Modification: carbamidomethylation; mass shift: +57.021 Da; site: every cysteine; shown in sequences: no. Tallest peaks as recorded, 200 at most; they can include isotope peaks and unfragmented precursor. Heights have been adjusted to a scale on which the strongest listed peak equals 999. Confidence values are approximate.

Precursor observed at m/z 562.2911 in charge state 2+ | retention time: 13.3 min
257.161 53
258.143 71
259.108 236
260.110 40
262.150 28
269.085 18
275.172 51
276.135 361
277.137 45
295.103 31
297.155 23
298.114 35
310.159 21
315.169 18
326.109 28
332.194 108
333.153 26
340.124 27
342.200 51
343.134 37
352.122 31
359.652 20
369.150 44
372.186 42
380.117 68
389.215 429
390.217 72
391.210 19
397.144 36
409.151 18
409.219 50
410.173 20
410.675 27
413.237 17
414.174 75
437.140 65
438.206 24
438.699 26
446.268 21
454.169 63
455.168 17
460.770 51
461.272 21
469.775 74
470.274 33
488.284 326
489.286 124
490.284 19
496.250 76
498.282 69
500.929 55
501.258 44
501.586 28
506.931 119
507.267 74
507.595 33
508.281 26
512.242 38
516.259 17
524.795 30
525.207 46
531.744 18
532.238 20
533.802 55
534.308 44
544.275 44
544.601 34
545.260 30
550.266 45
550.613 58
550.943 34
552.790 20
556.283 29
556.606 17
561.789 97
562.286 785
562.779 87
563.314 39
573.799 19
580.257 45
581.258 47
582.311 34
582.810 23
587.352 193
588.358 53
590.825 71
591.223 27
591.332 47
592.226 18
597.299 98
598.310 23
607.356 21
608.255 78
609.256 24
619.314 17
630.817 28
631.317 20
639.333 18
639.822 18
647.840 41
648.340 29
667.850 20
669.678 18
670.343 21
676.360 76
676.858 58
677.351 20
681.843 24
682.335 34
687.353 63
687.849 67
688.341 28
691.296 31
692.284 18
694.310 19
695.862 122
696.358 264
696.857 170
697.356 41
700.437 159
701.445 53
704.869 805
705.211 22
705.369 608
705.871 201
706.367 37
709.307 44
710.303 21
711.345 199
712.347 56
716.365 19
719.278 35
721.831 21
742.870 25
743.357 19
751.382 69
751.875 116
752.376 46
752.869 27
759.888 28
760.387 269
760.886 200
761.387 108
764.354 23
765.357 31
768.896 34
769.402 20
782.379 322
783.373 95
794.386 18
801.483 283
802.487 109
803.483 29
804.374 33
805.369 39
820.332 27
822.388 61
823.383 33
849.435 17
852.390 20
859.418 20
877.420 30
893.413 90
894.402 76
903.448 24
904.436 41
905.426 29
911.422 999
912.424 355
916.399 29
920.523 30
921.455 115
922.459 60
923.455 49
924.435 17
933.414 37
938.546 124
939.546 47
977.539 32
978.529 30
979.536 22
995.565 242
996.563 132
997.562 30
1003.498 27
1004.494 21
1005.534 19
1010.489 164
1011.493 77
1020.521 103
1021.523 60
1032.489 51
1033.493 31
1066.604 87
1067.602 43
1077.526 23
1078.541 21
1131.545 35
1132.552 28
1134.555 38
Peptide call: IVEANTSFSR
Posterior probability: 0.99
Not ruled out: none
Mods: none; Chemical formula: C48H78N14O17; Cleavages seen: 8 of 9; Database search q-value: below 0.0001; Residues the ladder does not order: S9-R10
Identified fragments: {"262.15": "y2", "342.20": "b3", "391.21": "y3-H2O", "409.22": "y3", "413.24": "b4", "496.25": "y4", "597.30": "y5", "694.31": "y6-NH3", "711.35": "y6", "712.35": "y6 iso1", "765.36": "y7-NH3", "782.38": "y7", "893.41": "y8-H2O", "894.40": "y8-NH3", "911.42": "y8", "912.42": "y8 iso1", "1010.49": "y9", "1011.49": "y9 iso1"}
Likely interfering peptide: FQGGNNAGHTLVVGGQK, 3+, precursor 561.96. Ions: y2 275.17, b2 276.14, y3 332.19, b3 333.15, y4 389.22, y5 488.28, y6 587.35, y7 700.44, y8 801.48, y9 938.55, y10 995.57, y11 1066.60

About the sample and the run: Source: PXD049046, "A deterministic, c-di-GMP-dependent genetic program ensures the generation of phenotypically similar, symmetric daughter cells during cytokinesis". The origin of the sample is Myxococcus xanthus. Sample details: material: cells; treatment: biotin 100 µM and cephalexin 35 µg/ml; time: 4 h; medium: 1% CTT liquid medium; extract: streptavidin enrichment of biotinylated proteins, on-bead tryptic digest. The enzyme used for digestion was trypsin. The fragmentation method was HCD, and the measurements were made on Orbitrap Exploris 480.